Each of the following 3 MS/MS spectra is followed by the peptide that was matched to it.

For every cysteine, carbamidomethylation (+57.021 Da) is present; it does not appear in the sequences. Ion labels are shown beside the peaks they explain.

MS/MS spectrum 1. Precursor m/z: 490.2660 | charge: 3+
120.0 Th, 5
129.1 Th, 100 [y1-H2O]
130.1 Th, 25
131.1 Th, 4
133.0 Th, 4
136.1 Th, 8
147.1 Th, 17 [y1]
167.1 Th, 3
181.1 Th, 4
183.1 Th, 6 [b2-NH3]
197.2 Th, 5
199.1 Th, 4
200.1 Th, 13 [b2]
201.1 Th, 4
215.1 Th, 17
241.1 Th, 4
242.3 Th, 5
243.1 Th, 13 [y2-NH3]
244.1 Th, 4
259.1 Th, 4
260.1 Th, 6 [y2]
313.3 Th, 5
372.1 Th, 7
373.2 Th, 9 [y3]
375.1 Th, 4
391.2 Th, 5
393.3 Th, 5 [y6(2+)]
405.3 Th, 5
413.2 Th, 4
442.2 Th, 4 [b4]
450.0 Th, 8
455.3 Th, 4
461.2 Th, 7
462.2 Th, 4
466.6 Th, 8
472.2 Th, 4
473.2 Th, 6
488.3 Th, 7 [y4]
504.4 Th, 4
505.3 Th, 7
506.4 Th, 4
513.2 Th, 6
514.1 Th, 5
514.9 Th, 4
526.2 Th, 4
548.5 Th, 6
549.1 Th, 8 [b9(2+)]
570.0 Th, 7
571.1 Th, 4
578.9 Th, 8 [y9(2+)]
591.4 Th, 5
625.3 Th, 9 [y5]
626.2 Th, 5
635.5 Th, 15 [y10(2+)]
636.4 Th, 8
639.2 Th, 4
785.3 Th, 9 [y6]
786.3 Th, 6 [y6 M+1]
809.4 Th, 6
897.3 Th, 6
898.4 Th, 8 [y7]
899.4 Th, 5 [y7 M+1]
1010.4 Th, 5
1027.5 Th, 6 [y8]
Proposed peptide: AKLEELCHDLLK, probability 99%
Cleavages seen: 10 of 11 | Order not shown by the fragments: A1-K2

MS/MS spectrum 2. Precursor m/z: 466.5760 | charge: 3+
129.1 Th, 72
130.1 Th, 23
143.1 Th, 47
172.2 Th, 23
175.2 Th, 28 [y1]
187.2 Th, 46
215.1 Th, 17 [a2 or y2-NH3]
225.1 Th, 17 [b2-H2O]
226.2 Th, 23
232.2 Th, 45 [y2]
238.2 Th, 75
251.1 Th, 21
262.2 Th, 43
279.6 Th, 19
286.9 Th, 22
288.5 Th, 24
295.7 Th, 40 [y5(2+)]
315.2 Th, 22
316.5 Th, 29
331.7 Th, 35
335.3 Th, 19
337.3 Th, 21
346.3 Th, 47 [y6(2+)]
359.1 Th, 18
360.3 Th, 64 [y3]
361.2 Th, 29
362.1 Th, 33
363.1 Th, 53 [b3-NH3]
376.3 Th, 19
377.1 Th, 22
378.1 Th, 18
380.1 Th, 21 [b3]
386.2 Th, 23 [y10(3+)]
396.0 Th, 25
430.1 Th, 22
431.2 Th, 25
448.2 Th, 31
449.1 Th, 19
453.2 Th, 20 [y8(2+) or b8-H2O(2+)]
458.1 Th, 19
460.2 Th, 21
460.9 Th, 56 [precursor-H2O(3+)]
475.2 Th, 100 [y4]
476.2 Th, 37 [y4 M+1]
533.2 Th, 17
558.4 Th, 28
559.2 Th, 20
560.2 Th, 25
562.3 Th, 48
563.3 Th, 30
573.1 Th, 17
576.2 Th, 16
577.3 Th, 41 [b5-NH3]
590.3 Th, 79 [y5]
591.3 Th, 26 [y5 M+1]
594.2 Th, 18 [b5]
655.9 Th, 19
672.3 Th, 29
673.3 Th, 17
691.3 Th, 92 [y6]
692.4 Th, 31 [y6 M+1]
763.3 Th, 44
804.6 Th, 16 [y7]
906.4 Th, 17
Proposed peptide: QNHITITN(+0.98)DKGR, probability 99%
Cleavages seen: 9 of 11 | Order not shown by the fragments: Q1-N2, I4-T5

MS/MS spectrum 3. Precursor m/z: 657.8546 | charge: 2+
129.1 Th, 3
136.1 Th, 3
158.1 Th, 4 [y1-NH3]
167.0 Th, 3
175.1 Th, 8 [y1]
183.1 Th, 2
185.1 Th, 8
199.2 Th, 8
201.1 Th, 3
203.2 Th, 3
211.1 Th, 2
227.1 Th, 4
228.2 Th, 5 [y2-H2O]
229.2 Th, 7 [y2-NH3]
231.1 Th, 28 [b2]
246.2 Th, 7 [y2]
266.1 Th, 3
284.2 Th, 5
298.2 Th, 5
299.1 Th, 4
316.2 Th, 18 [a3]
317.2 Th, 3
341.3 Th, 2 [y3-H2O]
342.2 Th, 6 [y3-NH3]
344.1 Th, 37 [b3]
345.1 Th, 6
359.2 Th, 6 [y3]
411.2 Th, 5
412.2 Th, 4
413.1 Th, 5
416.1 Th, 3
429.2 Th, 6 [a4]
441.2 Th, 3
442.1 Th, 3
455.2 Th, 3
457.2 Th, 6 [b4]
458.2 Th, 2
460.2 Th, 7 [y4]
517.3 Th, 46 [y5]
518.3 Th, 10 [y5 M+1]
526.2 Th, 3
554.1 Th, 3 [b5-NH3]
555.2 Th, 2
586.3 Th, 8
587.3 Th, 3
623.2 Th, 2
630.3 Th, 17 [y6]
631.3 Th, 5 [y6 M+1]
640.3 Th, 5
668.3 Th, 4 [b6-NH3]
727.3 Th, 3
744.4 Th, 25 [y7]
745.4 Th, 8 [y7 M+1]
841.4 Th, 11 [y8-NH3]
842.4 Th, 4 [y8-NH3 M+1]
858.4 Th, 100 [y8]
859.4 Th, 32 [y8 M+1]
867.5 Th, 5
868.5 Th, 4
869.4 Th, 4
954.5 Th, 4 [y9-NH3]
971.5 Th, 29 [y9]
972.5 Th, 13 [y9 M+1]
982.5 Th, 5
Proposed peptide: N(+0.98)DLINNLGTIAR, probability 99%
Cleavages seen: 10 of 11 | Order not shown by the fragments: N1-D2

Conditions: The sample under study is from Plasmodium berghei anka. Expect fragment mass errors of up to 0.5 m/z.